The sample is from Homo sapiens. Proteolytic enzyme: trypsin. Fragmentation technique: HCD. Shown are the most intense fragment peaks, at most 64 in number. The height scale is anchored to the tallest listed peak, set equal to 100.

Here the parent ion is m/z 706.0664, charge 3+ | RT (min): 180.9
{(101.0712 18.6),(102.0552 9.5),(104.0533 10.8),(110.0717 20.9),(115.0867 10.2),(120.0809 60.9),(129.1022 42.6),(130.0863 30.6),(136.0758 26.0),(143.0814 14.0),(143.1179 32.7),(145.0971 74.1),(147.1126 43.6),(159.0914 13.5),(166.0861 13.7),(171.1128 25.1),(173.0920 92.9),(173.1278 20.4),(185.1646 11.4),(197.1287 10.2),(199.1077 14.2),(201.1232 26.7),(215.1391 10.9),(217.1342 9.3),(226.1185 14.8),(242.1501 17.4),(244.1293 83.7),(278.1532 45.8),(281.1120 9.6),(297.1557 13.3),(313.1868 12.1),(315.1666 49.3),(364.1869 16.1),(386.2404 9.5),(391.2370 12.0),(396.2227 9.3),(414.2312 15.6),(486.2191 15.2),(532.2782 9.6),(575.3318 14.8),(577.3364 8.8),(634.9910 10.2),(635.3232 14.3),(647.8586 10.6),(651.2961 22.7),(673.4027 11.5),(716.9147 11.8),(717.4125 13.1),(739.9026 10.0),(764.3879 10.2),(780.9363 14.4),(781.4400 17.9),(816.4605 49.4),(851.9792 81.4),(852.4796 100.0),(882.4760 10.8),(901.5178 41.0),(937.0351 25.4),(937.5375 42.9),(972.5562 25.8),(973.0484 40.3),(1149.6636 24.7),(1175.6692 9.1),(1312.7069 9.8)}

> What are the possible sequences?
TAAAVAAQSGILDRTISVIMK, 99%

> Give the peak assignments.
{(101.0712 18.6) [imm Q],(102.0552 9.5) [?],(104.0533 10.8) [imm M],(110.0717 20.9) [?],(115.0867 10.2) [internal AA-CO],(120.0809 60.9) [?],(129.1022 42.6) [y1-H2O],(130.0863 30.6) [y1-NH3],(136.0758 26.0) [?],(143.0814 14.0) [internal AA],(143.1179 32.7) [internal AV-CO],(145.0971 74.1) [a2],(147.1126 43.6) [y1],(159.0914 13.5) [?],(166.0861 13.7) [?],(171.1128 25.1) [internal AV],(173.0920 92.9) [b2],(173.1278 20.4) [internal IS-CO],(185.1646 11.4) [?],(197.1287 10.2) [internal TI-H2O],(199.1077 14.2) [?],(201.1232 26.7) [internal IS],(215.1391 10.9) [internal TI],(217.1342 9.3) [?],(226.1185 14.8) [b3-H2O],(242.1501 17.4) [internal AAV],(244.1293 83.7) [b3],(278.1532 45.8) [y2],(281.1120 9.6) [?],(297.1557 13.3) [b4-H2O],(313.1868 12.1) [internal AAAV],(315.1666 49.3) [b4],(364.1869 16.1) [?],(386.2404 9.5) [a5],(391.2370 12.0) [y3],(396.2227 9.3) [b5-H2O],(414.2312 15.6) [b5],(486.2191 15.2) [?],(532.2782 9.6) [?],(575.3318 14.8) [?],(577.3364 8.8) [y5],(634.9910 10.2) [?],(635.3232 14.3) [?],(647.8586 10.6) [?],(651.2961 22.7) [?],(673.4027 11.5) [y12(2+)],(716.9147 11.8) [y13(2+)],(717.4125 13.1) [y13(2+) isotope],(739.9026 10.0) [?],(764.3879 10.2) [?],(780.9363 14.4) [y14(2+)],(781.4400 17.9) [y14(2+) isotope],(816.4605 49.4) [y15(2+)],(851.9792 81.4) [y16(2+)],(852.4796 100.0) [y16(2+) isotope],(882.4760 10.8) [?],(901.5178 41.0) [y17(2+)],(937.0351 25.4) [y18(2+)],(937.5375 42.9) [y18(2+) isotope],(972.5562 25.8) [y19(2+)],(973.0484 40.3) [?],(1149.6636 24.7) [?],(1175.6692 9.1) [y10],(1312.7069 9.8) [?]}

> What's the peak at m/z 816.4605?
That peak, m/z 816.4605, is y15(2+): the last 15 residues (AQSGILDRTISVIMK), charge 2+.